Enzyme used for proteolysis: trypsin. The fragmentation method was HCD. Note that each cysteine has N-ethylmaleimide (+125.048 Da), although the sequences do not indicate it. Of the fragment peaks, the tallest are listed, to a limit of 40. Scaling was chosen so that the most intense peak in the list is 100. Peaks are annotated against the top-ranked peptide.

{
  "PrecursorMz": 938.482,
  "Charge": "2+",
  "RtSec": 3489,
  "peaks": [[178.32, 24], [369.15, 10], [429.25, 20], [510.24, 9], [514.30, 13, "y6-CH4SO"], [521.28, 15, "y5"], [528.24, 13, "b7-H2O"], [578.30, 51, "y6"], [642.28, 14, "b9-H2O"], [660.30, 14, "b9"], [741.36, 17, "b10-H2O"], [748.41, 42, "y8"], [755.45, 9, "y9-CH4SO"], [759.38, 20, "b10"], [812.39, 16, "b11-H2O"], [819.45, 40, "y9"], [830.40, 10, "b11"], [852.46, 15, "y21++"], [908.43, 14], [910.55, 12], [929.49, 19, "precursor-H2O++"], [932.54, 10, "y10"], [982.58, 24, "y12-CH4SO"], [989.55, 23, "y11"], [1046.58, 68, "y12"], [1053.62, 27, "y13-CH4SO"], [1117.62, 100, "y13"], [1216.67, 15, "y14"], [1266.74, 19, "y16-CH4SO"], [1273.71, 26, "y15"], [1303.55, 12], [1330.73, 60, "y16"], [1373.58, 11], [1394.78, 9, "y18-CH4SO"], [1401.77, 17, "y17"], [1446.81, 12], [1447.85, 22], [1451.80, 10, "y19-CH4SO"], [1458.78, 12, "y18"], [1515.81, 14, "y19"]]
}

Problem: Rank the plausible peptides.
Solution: TATSGGAGGVAGGIAGIGGGLM(+15.99)K
Estimated probability: 0.99
Lower-ranked matches: none close

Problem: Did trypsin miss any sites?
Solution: No missed cleavages.

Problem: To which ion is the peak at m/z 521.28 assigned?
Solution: Ion y5 is the peak at m/z 521.28: the last 5 residues (GGLMK), charge 1+.

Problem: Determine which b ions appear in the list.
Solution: b9, b10 and b11.

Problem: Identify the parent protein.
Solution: Maintenance of telomere capping protein 1 (Rt10032_c07g3274, A0A511KFV6, Rhodotorula toruloides), residues 284 to 306; it is shared, with other genes numbering 2.